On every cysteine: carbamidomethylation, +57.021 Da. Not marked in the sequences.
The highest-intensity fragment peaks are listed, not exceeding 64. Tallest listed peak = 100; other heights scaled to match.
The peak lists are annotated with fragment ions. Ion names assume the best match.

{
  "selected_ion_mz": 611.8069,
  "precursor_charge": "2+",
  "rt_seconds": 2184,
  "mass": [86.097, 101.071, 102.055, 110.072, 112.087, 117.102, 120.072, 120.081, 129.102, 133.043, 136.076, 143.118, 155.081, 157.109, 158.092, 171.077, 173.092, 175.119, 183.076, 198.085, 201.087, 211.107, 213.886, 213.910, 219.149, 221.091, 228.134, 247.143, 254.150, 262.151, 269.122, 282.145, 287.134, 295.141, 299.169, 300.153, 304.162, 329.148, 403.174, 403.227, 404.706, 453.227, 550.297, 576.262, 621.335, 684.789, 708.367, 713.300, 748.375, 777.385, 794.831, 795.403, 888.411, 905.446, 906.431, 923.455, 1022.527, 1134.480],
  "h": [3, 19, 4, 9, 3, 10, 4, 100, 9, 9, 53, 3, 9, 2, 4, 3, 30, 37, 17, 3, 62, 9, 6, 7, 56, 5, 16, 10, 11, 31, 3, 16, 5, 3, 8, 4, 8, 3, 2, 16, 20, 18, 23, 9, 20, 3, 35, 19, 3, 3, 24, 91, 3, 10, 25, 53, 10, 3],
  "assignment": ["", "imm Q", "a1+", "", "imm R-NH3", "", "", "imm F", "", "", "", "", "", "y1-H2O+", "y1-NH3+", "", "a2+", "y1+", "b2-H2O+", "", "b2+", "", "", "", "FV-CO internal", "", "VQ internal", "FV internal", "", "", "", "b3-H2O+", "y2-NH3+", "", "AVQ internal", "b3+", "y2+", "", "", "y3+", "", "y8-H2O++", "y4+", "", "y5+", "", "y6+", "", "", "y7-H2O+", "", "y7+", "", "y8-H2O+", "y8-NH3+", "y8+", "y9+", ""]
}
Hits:
- EAVQSSAFVER 99%
Share of listed intensity explained: 72%
From protein: Histidine kinase/HSP90-like ATPase domain-containing protein (DPMN_094843, A0A9D4L5F0)
Residues: 490-500
Taxon: Dreissena polymorpha
Precursor neutral mass: 1221.599 Da
Residues whose order the peaks leave open: E1-A2

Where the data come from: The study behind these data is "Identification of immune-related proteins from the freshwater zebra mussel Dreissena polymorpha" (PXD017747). Sample source (organism): Dreissena polymorpha. Cleavage enzyme: trypsin. These spectra were measured on Q Exactive HF.